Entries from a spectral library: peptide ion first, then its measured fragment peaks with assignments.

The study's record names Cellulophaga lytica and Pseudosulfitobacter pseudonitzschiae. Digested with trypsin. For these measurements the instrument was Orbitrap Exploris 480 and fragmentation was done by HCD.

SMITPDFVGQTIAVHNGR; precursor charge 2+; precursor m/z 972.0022
[
1611.852   10.9
1510.776   94.5 [y14]
1401.205   14.4
1352.676   34.9
1309.176   16.4
1304.650   11.4
1299.688   11.9
1298.706   18.4 [y12]
1252.623   57.5
1179.090   64.7
1151.632   31.8 [y11]
1122.552   64.1
1105.542   16.3
1066.510   10.6
1065.534   24.3
1052.560   100.0 [y10]
1008.507   19.3
995.547   12.5 [y9]
966.497   11.6
963.482   21.4 [prec-NH3++]
955.444   59.1
954.462   20.9
944.973   22.4
944.492   34.7
935.144   30.4
934.809   39.3
934.476   29.0
929.481   12.9
929.128   13.1
912.441   10.4
908.954   14.3
867.483   25.7 [y8]
844.933   10.6
806.417   31.4 [y15++]
798.371   12.7
766.432   16.3 [y7]
755.893   80.8 [y14++]
724.355   25.7
653.348   35.6 [y6]
582.327   16.8
558.328   11.0
538.267   12.0
530.336   10.4
483.242   54.8 [y4]
459.222   13.2 [PDFV internal]
445.247   15.6
433.212   46.5 [b4]
415.199   10.3 [b4-H2O]
374.208   12.8
360.156   21.8 [PDF internal]
346.182   17.3 [y3]
332.164   42.3 [b3]
298.176   31.4
280.165   16.7
261.123   12.1
219.080   51.1 [b2]
215.139   26.6 [IT internal]
211.143   10.5
191.085   26.2 [a2]
185.092   12.4
175.119   39.4 [y1]
129.102   10.3
108.056   68.4
108.045   21.1
]
ID confidence: 90%

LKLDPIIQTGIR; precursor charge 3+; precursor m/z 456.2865
[
910.500   2.8
839.467   3.0
793.521   9.1 [b7]
710.424   3.0
687.414   52.9 [y6]
680.434   72.9 [b6]
670.387   4.9 [y6-NH3]
669.406   8.0 [y6-H2O]
662.371   12.0
661.374   5.6
652.414   5.7
597.339   5.1
595.345   11.2
583.385   2.7
574.331   100.0 [y5]
567.350   36.3 [b5]
565.403   3.9
557.305   29.6 [y5-NH3]
556.320   21.3 [y5-H2O]
539.295   5.9
538.361   13.6
484.253   9.1
482.262   5.9
470.297   26.5 [b4]
454.268   3.9 [KLDP internal]
452.281   7.3 [b4-H2O]
446.272   68.2 [y4]
440.272   4.1 [y8-H2O++]
439.255   6.0 [LDPI internal]
429.246   4.2 [y4-NH3]
424.292   2.8
411.264   4.1
385.209   6.2
367.193   2.5
357.213   4.8 [KLD internal]
355.271   2.8 [b3]
355.201   2.9
345.225   22.6 [y3]
344.212   4.1 [y6++]
335.207   3.6 [y6-H2O++]
326.725   20.1
326.172   6.4 [LDP internal]
310.213   4.2
288.205   2.9 [y2]
284.178   11.6 [b5++]
278.664   10.1 [y5-H2O++]
270.184   4.0
246.182   4.2
242.187   5.6 [b2]
242.150   4.3 [IQ internal]
235.653   2.8 [b4++]
230.078   2.7
221.129   16.4
213.086   2.3 [DP internal]
211.144   9.5 [PI internal]
183.150   8.5 [PI-CO internal]
175.120   13.5 [y1]
147.112   2.4
136.076   3.0
131.118   2.8
129.102   19.1
120.081   4.8
115.087   6.5
101.071   10.1 [Q immonium]
]
ID confidence: 99%